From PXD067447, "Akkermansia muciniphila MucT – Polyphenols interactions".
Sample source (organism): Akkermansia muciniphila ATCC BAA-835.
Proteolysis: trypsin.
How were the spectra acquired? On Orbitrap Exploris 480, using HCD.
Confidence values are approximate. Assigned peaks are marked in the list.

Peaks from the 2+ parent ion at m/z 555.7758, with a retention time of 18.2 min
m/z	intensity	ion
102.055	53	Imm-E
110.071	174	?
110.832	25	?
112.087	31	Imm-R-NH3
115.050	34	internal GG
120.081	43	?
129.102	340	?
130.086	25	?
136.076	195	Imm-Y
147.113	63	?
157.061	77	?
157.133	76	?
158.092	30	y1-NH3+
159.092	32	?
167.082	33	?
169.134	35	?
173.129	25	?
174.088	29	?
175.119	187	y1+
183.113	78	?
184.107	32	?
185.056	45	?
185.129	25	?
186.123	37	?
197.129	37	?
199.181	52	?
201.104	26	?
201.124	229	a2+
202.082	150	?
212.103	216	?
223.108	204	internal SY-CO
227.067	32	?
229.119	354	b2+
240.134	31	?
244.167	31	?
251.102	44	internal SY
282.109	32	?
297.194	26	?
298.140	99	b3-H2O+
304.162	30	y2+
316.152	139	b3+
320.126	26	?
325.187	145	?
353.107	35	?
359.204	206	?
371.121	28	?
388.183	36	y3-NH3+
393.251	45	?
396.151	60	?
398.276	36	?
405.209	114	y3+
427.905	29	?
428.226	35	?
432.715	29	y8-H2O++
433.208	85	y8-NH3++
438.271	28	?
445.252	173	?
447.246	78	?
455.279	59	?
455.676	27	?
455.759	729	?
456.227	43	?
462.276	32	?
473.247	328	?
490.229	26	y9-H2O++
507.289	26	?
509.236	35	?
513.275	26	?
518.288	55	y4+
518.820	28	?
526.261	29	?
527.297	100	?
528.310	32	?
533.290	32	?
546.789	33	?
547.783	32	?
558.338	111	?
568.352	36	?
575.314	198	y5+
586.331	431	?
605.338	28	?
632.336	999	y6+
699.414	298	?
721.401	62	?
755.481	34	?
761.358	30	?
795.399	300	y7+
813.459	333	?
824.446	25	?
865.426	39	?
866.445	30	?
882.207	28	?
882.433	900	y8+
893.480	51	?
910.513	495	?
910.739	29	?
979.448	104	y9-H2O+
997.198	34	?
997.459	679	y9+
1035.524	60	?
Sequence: IDSYGGITER
Certainty: confident, 99%
Alternative assignments: none close
Modified residues: none; Calculated mass: 1109.5353 Da; Error: +1.6 ppm; Matched intensity: 44%; Species: Akkermansia muciniphila; Order not fixed by the main ion series: none
Probable second peptide in the scan: SNPNLLNPSR (2+, m/z 556.30): 202.082 is b2+; 359.204 is y3+; 473.247 is y4+; 526.261 is b5+; 586.331 is y5+; 699.414 is y6+; 813.459 is y7+; 910.513 is y8+